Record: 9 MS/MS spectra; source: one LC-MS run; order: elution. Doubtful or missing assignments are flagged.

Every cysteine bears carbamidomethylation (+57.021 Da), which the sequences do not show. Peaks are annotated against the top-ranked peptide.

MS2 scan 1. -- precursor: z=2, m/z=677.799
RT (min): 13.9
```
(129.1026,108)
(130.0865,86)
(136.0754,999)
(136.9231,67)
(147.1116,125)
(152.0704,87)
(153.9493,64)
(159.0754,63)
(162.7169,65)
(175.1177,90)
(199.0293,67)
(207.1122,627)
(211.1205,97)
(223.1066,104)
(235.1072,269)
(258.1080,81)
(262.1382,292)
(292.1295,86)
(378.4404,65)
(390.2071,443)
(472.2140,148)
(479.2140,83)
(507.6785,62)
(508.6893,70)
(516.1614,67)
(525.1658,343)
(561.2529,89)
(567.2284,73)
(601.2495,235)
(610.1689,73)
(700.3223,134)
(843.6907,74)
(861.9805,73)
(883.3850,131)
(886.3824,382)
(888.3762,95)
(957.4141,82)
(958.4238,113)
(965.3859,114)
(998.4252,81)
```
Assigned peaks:
y1 +R	175.12
y3 +QS	390.21
y7	883.39
y8 +D	998.43
b4	472.21
b8	965.39
b2-NH3	211.12
Y immonium	136.08
Rank 1: AREDTYNDQSR (probable, 90%)
Formula: C53H83N19O23 | Protein match: Replication factor A protein 1 (RFA1, P22336)

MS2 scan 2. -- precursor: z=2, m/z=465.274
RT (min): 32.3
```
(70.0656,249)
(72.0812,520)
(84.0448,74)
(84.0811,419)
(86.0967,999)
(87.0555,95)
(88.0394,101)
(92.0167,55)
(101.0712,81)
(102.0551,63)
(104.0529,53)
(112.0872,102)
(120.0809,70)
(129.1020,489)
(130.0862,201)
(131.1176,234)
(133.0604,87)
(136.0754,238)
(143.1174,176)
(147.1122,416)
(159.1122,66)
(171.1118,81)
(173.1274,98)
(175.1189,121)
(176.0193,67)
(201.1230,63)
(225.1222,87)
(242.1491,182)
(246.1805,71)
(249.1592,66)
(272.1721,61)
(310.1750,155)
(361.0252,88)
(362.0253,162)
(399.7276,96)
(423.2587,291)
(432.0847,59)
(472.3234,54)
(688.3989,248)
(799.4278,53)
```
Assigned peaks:
y1 +K	147.11
y2 +V	246.18
y7	688.40
b2 +LQ	242.15
y1-H2O	129.10
y1-NH3	130.09
y8-NH3	799.43
y8-H2O++	399.73
b2-NH3	225.12
V immonium	72.08
Q-NH3 immonium	84.04
K-NH3 immonium	84.08
L/I immonium	86.10
N immonium	87.06
Q immonium	101.07
Rank 1: LQAANSVVK (probable, 90%)
Formula: C40H72N12O13 | Protein match: Protein BZZ1 (BZZ1, P38822)

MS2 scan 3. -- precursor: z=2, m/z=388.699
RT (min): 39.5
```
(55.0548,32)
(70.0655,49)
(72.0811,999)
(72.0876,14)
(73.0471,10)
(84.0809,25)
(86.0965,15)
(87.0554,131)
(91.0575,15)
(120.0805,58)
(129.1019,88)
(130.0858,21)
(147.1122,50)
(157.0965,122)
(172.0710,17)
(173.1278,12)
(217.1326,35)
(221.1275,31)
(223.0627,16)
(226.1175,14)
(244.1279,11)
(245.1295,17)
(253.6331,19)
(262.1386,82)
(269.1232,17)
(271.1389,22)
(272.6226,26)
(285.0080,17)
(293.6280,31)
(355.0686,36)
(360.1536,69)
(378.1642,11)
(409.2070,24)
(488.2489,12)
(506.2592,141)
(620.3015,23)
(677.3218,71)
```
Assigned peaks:
y1 +K	147.11
y2 +D	262.14
y3 +F	409.21
y4 +P	506.26
y4++	253.63
y5 +N	620.30
y6 +G	677.32
b2 +VG	157.10
b3 +N	271.14
y1-NH3	130.09
y2-H2O	244.13
y4-H2O	488.25
a2	129.10
int GN	172.07
int PF-CO	217.13
int PF	245.13
int GNP	269.12
int PFD	360.15
P immonium	70.07
V immonium	72.08
K-NH3 immonium	84.08
N immonium	87.06
F immonium	120.08
Rank 1: VGNPFDK (confident, 99%)
Formula: C35H53N9O11 | Protein match: Magnesium-activated aldehyde dehydrogenase, cytosolic (ALD6, P54115)

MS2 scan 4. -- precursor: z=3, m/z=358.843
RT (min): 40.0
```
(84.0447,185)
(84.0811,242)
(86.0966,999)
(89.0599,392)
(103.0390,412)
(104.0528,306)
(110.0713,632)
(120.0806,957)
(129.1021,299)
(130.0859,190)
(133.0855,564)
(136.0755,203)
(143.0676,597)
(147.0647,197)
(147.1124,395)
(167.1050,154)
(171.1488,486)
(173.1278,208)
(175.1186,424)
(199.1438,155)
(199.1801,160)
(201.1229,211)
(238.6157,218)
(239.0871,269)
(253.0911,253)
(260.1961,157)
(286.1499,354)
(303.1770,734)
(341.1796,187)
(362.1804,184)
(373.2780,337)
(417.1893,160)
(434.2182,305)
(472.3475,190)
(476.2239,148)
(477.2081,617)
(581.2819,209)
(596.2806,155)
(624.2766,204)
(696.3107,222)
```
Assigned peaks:
y1 +R	175.12
y2 +Q	303.18
y3 +M	434.22
y4 +F	581.28
y5 +D	696.31
y6++ +H	417.19
y2-NH3	286.15
b3-NH3	362.18
b4-H2O	476.22
b4-NH3	477.21
b4-H2O++	238.62
b5-NH3	624.28
int HD	253.09
Q-NH3 immonium	84.04
L/I immonium	86.10
M immonium	104.05
H immonium	110.07
F immonium	120.08
Rank 1: QIHDFMQR (confident, 99%)
Formula: C46H71N15O13S | Protein match: Monoglyceride lipase (YJU3, P28321)

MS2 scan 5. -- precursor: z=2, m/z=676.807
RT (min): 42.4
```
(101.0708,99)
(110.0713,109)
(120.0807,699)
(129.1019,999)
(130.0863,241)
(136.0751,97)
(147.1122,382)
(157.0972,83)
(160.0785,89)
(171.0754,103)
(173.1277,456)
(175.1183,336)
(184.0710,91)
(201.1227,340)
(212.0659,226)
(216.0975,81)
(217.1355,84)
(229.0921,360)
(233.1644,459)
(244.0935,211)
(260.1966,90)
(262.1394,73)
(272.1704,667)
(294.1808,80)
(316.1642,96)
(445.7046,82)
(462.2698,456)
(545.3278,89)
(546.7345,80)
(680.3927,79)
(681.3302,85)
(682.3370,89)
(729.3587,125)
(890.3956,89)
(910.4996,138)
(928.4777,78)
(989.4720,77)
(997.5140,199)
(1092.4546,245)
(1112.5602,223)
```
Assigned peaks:
y1 +K	147.11
y2 +D	262.14
y7	890.40
y7++	445.70
y9 +SD	1092.45
y9++	546.73
y1-H2O	129.10
y1-NH3	130.09
a2	233.16
Q immonium	101.07
H immonium	110.07
F immonium	120.08
Rank 1: FLSDHQSEFDK (probable, 90%)
Formula: C60H85N15O21 | Protein match: Uncharacterized trans-sulfuration enzyme YHR112C (YHR112C, P38716)

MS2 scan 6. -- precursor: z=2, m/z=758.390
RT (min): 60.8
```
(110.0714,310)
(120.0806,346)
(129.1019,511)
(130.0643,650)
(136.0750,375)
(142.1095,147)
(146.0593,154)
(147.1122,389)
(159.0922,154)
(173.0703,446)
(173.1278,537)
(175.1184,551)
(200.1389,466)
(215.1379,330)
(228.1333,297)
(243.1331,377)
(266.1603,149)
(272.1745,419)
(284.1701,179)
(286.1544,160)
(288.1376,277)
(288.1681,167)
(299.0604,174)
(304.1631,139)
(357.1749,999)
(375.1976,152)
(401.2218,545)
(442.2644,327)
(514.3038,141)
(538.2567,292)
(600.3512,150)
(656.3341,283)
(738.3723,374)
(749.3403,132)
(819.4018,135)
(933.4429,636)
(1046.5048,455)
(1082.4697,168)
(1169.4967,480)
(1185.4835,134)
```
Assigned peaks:
y1 +K	147.11
y2 +H	284.17
y6	656.33
y7 +Y	819.40
y8 +N	933.44
b2 +IE	243.13
b3 +N	357.17
y1-H2O	129.10
y2-H2O	266.16
a2	215.14
H immonium	110.07
Y immonium	136.08
Rank 1: IENIINYGDSIHK (confident, 99%)
Formula: C67H106N18O22 | Protein match: Glucan 1,3-beta-glucosidase 2 (EXG2, P52911)

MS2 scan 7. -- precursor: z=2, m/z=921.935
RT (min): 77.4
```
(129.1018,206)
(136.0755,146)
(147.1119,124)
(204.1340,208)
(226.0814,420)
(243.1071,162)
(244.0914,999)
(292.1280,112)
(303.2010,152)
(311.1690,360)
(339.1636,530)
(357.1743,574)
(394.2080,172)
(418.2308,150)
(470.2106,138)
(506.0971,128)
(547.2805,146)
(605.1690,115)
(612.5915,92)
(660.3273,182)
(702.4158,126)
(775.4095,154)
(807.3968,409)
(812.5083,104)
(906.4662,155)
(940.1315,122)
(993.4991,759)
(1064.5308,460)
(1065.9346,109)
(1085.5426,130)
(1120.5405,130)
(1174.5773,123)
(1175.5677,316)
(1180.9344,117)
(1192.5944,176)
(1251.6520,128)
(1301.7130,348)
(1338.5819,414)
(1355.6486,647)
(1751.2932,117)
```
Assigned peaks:
y1 +K	147.11
y2 +G	204.13
y3 +V	303.20
y4 +D	418.23
y6 +NQ	660.33
y7 +F	807.40
y8 +V	906.47
y9 +S	993.50
y10 +A	1064.53
y11 +Q	1192.59
y12 +Y	1355.65
b2 +EN	244.09
b3 +L	357.17
y1-H2O	129.10
y11-H2O	1174.58
y11-NH3	1175.57
b2-H2O	226.08
b3-H2O	339.16
b4-H2O	470.21
int NQ	243.11
int YQ	292.13
Y immonium	136.08
Rank 1: ENLMYQASVFNQDVGK (confident, 99%)
Formula: C80H123N21O27S | Protein match: Mitochondrial-processing peptidase subunit alpha (MAS2, P11914)

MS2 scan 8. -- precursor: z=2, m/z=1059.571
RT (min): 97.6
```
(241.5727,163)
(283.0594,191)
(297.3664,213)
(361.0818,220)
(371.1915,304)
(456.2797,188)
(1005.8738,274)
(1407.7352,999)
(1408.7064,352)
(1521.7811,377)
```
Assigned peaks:
y12	1407.74
y13 +N	1521.78
b4	371.19
Rank 1: EGAILINPWDINHVAQSIK (possible, 60%)

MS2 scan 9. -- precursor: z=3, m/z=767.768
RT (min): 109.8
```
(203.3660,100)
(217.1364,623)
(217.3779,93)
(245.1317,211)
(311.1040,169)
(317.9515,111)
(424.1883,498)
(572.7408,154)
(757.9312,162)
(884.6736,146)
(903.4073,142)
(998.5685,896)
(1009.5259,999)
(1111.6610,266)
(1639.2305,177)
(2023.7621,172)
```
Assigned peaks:
y9	1009.53
y14++	757.93
b2 +MI	245.13
a2	217.14
Rank 1: MILEATKPPIVVPIFATGFEK (possible, 60%)

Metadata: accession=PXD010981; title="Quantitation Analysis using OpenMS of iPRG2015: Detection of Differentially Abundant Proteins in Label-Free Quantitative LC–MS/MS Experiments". Sample source (organism): Saccharomyces cerevisiae. Protease used: trypsin. Acquisition: HCD on Q Exactive.